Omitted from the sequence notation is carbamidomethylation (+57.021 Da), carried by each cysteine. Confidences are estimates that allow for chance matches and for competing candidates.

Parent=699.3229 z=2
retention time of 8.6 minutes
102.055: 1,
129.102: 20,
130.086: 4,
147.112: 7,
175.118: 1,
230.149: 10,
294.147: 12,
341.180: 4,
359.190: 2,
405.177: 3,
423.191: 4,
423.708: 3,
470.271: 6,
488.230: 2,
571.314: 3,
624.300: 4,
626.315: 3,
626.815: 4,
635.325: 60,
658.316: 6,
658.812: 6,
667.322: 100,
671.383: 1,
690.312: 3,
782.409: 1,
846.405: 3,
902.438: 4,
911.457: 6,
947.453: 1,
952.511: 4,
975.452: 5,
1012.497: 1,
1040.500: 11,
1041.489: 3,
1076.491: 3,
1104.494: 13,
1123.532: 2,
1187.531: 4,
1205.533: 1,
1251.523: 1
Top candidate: RALETQM(ox)EEM(ox)K (very high)
Modifications: oxidation on M7 and oxidation on M10
Mass error: -1.0 ppm
Source protein: Myosin-11 (MYH11, P35749)
Taxon: Homo sapiens
Stretches of unproven order: R1-E4, Q6-M7
Peaks accounted for:
| m/z | ion |
|---|---|
| 147.112 | y1 |
| 294.147 | y2 |
| 423.191 | y3 |
| 470.271 | b4 |
| 571.314 | b5 |
| 846.405 | b7 |
| 423.708 | b7^2+ |
| 975.452 | b8 |
| 488.230 | b8^2+ |
| 1104.494 | b9 |
| 1251.523 | b10 |
| 129.102 | y1-H2O |
| 130.086 | y1-NH3 |
| 230.149 | y2-CH4SO |
| 359.190 | y3-CH4SO |
| 405.177 | y3-H2O |
| 782.409 | b7-CH4SO |
| 911.457 | b8-CH4SO |
| 1040.500 | b9-CH4SO |
| 1187.531 | b10-CH4SO |
| 947.453 | a8 |
| 667.322 | p-CH4SO^2+ |
| 690.312 | p-H2O^2+ |
| 102.055 | E immonium |

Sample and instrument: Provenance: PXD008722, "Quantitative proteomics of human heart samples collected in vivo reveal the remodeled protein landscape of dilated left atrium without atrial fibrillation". Species of origin: Homo sapiens. Conditions of this sample: material: right atrium biopsy; clinical group: mitral valve regurgitation; fraction: 3. enzyme=trypsin. Run on Q Exactive, fragmented with HCD.